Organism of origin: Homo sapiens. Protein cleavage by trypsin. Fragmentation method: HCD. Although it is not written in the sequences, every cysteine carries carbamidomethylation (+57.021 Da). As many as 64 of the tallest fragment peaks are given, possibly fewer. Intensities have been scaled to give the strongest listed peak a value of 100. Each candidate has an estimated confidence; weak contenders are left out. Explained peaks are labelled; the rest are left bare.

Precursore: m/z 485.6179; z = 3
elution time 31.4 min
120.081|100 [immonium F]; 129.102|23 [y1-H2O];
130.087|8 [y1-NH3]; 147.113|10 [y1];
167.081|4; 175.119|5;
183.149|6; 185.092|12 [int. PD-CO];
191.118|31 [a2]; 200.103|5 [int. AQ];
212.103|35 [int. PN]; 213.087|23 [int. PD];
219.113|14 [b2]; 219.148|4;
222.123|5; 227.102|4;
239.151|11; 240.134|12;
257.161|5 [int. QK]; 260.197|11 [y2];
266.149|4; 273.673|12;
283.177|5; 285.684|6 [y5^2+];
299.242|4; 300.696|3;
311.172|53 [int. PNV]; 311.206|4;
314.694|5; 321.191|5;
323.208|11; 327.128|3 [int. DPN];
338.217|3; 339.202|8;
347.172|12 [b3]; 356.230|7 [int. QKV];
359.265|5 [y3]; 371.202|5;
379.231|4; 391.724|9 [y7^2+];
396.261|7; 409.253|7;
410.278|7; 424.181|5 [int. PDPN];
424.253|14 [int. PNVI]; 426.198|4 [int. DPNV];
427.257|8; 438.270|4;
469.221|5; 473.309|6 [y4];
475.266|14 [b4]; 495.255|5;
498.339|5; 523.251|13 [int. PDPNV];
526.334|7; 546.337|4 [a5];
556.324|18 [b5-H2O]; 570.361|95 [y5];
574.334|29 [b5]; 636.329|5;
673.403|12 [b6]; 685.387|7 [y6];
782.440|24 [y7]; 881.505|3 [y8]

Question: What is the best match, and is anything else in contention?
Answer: FAQKVVPDPNVIK
Conf.: almost certain, 99%